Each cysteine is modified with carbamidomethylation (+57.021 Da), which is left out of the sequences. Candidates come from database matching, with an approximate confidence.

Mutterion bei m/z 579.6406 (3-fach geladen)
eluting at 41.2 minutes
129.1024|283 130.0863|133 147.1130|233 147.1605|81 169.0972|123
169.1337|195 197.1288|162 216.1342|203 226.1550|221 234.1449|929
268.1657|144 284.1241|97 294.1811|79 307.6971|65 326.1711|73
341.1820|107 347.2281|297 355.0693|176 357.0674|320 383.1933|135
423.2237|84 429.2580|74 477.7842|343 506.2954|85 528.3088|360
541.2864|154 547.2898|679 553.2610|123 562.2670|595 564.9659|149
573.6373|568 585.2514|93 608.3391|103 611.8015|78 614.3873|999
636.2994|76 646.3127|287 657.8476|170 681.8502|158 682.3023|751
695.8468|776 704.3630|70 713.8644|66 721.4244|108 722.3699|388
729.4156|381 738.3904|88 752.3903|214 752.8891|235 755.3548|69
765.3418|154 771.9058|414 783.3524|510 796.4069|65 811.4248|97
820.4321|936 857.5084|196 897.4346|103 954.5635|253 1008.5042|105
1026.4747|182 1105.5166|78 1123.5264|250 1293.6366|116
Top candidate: PPVESGDTPKDPAVISK, probability 99%
Modifications: none
Elemental formula: C76H125N19O27
Theoretical neutral mass: 1735.8992 Da
Explained intensity: 87%
Bond coverage: 13 of 16
Source protein: DNA (cytosine-5)-methyltransferase 3A (DNMT3A, Q9Y6K1)
Residues: 58-74
Precursor neutral mass: 1735.900 Da
Assigned peaks: 614.3873 (y6), 820.4321 (y16++), 234.1449 (y2), 695.8468 (b14++), 682.3023 (b7), 547.2898 (y16+++), 562.2670 (b11++), 573.6373 (p-H2O+++), 783.3524 (b8), 771.9058 (y15++), 722.3699 (y14++), 729.4156 (y7), 528.3088 (y10++), 477.7842 (y9++), 347.2281 (y3), 646.3127 (b13++), 129.1024 (y1-H2O), 954.5635 (y9), 1123.5264 (b11), 752.8891 (b15++ isotope), 147.1130 (y1), 226.1550 (internal-PK), 752.3903 (b15++), 216.1342 (y2-H2O), 857.5084 (y8), 169.1337 (internal-PV-CO), 657.8476 (y13++), 197.1288 (internal-PV), 765.3418 (b8-H2O), 268.1657 (internal-PAV), 383.1933 (internal-DPAV), 130.0863 (y1-NH3), 553.2610 (b11-H2O++), 169.0972 (internal-PA), 341.1820 (internal-PKD), 1008.5042 (b10), 608.3391 (internal-PKDPAV), 811.4248 (y16-H2O++), 284.1241 (internal-DPA), 585.2514 (internal-PVESGD), 423.2237 (b4), 294.1811 (b3), 1105.5166 (b11-H2O), 429.2580 (y8++), 326.1711 (internal-PVE), 755.3548 (a8), 307.6971 (y6++)

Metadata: Source organism: Homo sapiens. Recorded for this sample: material: recombinant DNMT3A1 (1-427) in complex with H3Kc36me2 nucleosomes; treatment: EDC/sulfo-NHS cross-linking; extract: gel bands above DNMT3A1 1-427, tryptic digest. The peptides result from digestion with trypsin. Instrument for these spectra: Orbitrap Fusion Lumos.